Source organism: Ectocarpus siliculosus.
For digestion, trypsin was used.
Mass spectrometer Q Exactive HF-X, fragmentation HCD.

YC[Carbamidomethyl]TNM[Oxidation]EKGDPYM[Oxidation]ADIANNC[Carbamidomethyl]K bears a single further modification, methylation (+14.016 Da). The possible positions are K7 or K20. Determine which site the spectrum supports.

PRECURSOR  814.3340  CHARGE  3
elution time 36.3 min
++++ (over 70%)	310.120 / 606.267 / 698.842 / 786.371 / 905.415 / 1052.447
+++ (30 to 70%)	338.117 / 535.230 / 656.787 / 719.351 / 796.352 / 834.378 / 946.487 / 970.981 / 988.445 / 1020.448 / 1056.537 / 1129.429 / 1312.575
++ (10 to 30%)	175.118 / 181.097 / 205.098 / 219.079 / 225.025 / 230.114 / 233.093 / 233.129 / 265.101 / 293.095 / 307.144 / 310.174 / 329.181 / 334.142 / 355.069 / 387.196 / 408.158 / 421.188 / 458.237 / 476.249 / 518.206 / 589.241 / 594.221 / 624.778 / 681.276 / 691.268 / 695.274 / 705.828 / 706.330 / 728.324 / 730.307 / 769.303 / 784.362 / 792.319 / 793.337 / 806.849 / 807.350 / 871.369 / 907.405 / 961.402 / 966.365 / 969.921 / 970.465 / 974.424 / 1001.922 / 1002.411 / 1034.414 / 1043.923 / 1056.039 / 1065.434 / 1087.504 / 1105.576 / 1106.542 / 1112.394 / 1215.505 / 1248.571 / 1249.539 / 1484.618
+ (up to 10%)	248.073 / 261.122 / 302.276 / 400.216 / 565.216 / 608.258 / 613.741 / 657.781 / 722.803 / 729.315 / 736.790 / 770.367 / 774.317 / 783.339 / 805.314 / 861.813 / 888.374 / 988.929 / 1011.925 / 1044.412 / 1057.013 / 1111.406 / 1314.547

Take y(7) at 834.378, y(8) at 905.415 and y(9) at 1052.447: this evidence fits K7 and not K20. Assigned site K7: YC[Carbamidomethyl]TNM[Oxidation]EK[Methyl]GDPYM[Oxidation]ADIANNC[Carbamidomethyl]K.

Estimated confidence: 0.99
Interpreted peaks:
905.415 y(8)
1052.447 y(9)
606.267 y(5)
834.378 y(7)
719.351 y(6)
1129.429 b(9)
535.230 y(4)
1312.575 y(11)
656.787 y(11)^2
307.144 y(2)
1248.571 y(11)-CH4SO
421.188 y(3)
408.158 int PYM[Oxidation]
518.206 y(4)-NH3
589.241 y(5)-NH3
1065.434 b(9)-CH4SO
594.221 int PYM[Oxidation]AD
1484.618 y(13)
329.181 int EK[Methyl]G
1215.505 y(10)
695.274 b(11)^2
1112.394 b(9)-NH3
565.216 b(9)^2
613.741 b(10)^2
1111.406 b(9)-H2O
608.258 y(10)^2